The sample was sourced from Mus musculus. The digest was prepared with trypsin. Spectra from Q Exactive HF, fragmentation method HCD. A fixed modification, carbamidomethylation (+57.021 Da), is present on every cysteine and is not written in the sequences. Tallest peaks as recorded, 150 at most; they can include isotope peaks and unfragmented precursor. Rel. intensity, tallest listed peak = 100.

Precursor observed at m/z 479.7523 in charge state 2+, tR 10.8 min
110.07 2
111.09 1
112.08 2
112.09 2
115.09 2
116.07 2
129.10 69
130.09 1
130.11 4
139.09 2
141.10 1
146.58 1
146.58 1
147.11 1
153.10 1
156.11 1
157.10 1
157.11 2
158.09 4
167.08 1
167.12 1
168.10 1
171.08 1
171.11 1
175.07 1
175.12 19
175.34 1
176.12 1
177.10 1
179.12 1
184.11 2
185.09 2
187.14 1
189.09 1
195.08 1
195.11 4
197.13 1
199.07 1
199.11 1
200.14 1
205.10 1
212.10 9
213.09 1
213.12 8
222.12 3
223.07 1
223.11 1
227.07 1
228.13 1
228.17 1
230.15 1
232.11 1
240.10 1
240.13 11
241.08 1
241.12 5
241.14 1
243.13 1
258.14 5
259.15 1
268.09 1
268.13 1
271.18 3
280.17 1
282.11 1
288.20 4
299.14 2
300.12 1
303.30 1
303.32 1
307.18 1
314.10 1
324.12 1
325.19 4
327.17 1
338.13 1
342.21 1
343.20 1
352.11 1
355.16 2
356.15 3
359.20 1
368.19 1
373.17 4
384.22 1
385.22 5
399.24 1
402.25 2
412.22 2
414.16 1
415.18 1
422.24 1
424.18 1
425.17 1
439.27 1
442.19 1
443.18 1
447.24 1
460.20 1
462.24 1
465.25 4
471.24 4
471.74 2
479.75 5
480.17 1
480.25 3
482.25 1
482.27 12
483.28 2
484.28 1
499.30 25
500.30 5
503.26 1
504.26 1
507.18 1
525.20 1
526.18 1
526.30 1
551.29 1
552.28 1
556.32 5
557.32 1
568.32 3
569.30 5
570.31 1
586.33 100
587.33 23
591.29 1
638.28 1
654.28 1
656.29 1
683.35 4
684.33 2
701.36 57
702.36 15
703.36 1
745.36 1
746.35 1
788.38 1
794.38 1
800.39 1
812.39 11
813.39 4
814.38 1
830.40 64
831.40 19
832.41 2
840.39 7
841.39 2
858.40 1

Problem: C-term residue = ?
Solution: R = arginine.

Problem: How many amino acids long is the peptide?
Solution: Its length is 8 residues.

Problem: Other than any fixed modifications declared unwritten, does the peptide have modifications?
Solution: Nope.

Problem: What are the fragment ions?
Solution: 175.12 y1 +R; 288.20 y2 +L; 402.25 y3 +N; 499.30 y4 +P; 586.33 y5 +S; 701.36 y6 +D; 830.40 y7 +E; 258.14 b2 +KE; 373.17 b3 +D; 460.20 b4 +S; 157.11 y1-H2O; 158.09 y1-NH3; 271.18 y2-NH3; 385.22 y3-NH3; 482.27 y4-NH3; 568.32 y5-H2O; 569.30 y5-NH3; 683.35 y6-H2O; 684.33 y6-NH3; 812.39 y7-H2O; 240.13 b2-H2O; 241.12 b2-NH3; 355.16 b3-H2O; 356.15 b3-NH3; 442.19 b4-H2O; 443.18 b4-NH3; 654.28 b6-NH3; 230.15 a2; 471.24 prec-NH3^2; 479.75 prec^2; 157.10 int SP-CO; 167.08 int SP-H2O; 184.11 int PN-CO; 185.09 int SP; 200.14 int NL-CO; 212.10 int PN; 228.13 int NL; 282.11 int DSP-H2O; 299.14 int SPN; 300.12 int DSP; 325.19 int PNL; 412.22 int SPNL; 414.16 int DSPN; 112.09 imm. R-NH3; 176.12 y1 iso1; 241.14 b2-H2O iso1; 259.15 b2 iso1; 471.74 prec-NH3^2 iso1; 480.25 prec^2 iso1; 483.28 y4-NH3 iso1; 484.28 y4-NH3 iso2; 500.30 y4 iso1; 570.31 y5-NH3 iso1; 587.33 y5 iso1; 702.36 y6 iso1; 703.36 y6 iso2; 813.39 y7-H2O iso1; 831.40 y7 iso1; 832.41 y7 iso2

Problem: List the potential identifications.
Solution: KEDSPNLR (confident)

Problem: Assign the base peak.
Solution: m/z 586.33: y5, the last 5 residues (SPNLR), charge 1+.

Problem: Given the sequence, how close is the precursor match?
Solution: Compared with the calculated m/z (479.7513), the error amounts to +2.2 ppm.